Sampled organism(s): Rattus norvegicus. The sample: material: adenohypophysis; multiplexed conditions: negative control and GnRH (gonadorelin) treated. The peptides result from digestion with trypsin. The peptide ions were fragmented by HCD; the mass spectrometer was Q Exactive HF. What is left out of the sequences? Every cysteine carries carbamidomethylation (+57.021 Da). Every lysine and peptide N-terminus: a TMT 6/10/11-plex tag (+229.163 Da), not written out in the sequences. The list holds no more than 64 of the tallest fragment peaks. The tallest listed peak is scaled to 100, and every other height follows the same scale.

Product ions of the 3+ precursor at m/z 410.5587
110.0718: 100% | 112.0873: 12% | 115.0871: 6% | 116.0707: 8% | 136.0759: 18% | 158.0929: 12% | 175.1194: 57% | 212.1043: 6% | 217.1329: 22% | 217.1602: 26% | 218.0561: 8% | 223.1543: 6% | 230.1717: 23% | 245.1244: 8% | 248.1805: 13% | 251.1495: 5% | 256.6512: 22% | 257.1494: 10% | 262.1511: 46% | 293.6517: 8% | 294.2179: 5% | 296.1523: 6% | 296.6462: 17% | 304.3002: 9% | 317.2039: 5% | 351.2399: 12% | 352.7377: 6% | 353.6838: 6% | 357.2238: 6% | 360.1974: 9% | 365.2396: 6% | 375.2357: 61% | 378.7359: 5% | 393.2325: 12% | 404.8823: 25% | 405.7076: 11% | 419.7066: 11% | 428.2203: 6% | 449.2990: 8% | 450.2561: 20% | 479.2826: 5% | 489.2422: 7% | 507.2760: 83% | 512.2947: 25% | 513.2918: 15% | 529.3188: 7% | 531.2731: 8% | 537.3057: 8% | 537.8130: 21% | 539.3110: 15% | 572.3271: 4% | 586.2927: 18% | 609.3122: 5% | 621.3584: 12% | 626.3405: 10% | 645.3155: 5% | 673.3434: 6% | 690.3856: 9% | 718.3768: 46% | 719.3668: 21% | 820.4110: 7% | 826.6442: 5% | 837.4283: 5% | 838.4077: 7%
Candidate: YGGPNHISR
P(correct): 0.99
Chemical formula: C51[13C]4H85N16[15N]O15
Precursor error: +2.2 ppm
Explained intensity: 65%
Bond coverage: 8 of 8
Species: Rattus norvegicus
Stretches of unproven order: none
Fragment ions:
110.0718: 100% imm. H | 112.0873: 12% imm. R-NH3 | 115.0871: 6% ? | 116.0707: 8% ? | 136.0759: 18% imm. Y | 158.0929: 12% y1-NH3 | 175.1194: 57% y1 | 212.1043: 6% internal-PN | 217.1329: 22% ? | 217.1602: 26% ? | 218.0561: 8% ? | 223.1543: 6% internal-HI-CO | 230.1717: 23% cleaved tag | 245.1244: 8% y2-NH3 | 248.1805: 13% ? | 251.1495: 5% internal-HI | 256.6512: 22% y4 2+ | 257.1494: 10% ? | 262.1511: 46% y2 | 293.6517: 8% ? | 294.2179: 5% ? | 296.1523: 6% ? | 296.6462: 17% ? | 304.3002: 9% ? | 317.2039: 5% ? | 351.2399: 12% ? | 352.7377: 6% ? | 353.6838: 6% y6-NH3 2+ | 357.2238: 6% y3-H2O | 360.1974: 9% ? | 365.2396: 6% a1 | 375.2357: 61% y3 | 378.7359: 5% ? | 393.2325: 12% b1 | 404.8823: 25% p-NH3 3+ | 405.7076: 11% ? | 419.7066: 11% b6-NH3 2+ | 428.2203: 6% b6 2+ | 449.2990: 8% ? | 450.2561: 20% b2 | 479.2826: 5% a3 | 489.2422: 7% ? | 507.2760: 83% b3 | 512.2947: 25% y4 | 513.2918: 15% ? | 529.3188: 7% ? | 531.2731: 8% ? | 537.3057: 8% ? | 537.8130: 21% ? | 539.3110: 15% ? | 572.3271: 4% ? | 586.2927: 18% ? | 609.3122: 5% y5-NH3 | 621.3584: 12% ? | 626.3405: 10% y5 | 645.3155: 5% ? | 673.3434: 6% ? | 690.3856: 9% ? | 718.3768: 46% b5 | 719.3668: 21% ? | 820.4110: 7% y8-NH3 | 826.6442: 5% ? | 837.4283: 5% y8 | 838.4077: 7% b6-NH3